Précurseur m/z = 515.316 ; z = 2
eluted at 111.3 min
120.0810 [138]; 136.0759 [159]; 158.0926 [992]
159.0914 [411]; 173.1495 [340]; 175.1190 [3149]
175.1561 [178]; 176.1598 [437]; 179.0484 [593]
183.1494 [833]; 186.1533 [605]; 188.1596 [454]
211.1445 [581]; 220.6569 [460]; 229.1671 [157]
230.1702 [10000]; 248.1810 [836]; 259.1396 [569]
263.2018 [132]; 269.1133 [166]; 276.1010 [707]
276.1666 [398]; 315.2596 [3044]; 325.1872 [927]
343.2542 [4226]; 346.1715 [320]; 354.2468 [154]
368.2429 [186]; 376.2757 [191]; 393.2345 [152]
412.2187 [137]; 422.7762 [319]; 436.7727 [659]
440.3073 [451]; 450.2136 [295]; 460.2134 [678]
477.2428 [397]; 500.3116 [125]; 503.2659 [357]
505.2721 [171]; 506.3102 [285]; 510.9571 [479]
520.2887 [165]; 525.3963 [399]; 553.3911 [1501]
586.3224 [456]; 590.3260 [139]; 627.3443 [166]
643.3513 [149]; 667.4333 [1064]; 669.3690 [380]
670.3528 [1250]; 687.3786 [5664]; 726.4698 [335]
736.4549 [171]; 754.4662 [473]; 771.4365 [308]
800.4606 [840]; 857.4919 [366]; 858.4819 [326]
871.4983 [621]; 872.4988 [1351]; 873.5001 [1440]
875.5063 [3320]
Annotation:
- 158.09: y1-NH3
- 175.12: y1
- 183.15: int(PI-CO)
- 211.14: int(PI)
- 230.17: cleaved tag
- 259.14: y2-NH3
- 276.17: y2
- 315.26: a1
- 325.19: int(PIN)
- 343.25: b1
- 346.17: y3-NH3
- 412.22: int(PINS)
- 440.31: b2
- 460.21: y4-NH3
- 477.24: y4
- 506.31: prec-H2O++
- 525.40: a3
- 553.39: b3
- 590.33: y5
- 667.43: b4
- 669.37: y6-H2O
- 670.35: y6-NH3
- 687.38: y6
- 726.47: a5
- 736.45: b5-H2O
- 754.47: b5
Candidate: [TMT6plex]-LPINSTR 0.99
Modified residues: a TMT 6/10/11-plex tag on the N-terminus; Elemental formula: C42[13C]4H81N12[15N]O13; Calculated mass: 1028.6181 Da; Intensity explained: 68%; Backbone bonds with an ion: 6 of 6; Protein: Mitochondrial antiviral-signaling protein (MAVS, Q7Z434); Position in protein: 349-355; Species: Homo sapiens; Order not fixed by the main ion series: none

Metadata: The sample material stems from Homo sapiens. Conditions of this sample: material: lung tissue; clinical group: never-smoker lung adenocarcinoma without EGFR or ALK alteration; extract: tryptic peptides, high-pH reversed-phase fraction, global proteome; fraction: 13. The protease here was trypsin. Data were collected with HCD fragmentation on Q Exactive.